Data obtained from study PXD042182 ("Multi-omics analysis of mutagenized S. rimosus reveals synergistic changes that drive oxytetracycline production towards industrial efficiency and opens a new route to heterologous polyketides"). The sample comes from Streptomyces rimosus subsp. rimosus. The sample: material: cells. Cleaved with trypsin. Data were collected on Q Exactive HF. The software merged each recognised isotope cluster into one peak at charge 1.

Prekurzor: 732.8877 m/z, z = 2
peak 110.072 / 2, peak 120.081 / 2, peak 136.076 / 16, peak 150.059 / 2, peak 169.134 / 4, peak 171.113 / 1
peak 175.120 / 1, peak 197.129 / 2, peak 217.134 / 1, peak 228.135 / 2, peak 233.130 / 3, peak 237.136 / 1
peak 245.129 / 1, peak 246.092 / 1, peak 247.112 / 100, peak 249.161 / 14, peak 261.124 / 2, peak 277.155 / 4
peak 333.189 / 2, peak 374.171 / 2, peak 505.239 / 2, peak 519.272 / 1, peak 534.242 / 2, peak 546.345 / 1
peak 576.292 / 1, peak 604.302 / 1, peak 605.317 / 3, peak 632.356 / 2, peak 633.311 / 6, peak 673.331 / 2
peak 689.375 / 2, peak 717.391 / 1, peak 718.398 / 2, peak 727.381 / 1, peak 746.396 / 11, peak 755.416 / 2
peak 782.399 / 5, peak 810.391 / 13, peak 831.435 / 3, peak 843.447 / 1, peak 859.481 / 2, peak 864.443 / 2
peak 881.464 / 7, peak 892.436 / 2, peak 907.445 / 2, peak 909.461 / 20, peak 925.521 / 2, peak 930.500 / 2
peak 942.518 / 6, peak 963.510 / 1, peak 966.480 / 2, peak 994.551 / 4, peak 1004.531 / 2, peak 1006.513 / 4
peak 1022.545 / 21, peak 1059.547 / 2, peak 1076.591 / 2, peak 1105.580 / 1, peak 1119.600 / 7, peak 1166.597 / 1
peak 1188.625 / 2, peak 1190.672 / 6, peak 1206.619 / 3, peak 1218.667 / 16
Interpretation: LGGASIDFVDTIEK (prob. 40%)
Labelled peaks: 605.317 y5, 966.480 y8, 228.135 b3, 120.081 imm. F, 1166.597 y10, 171.113 b2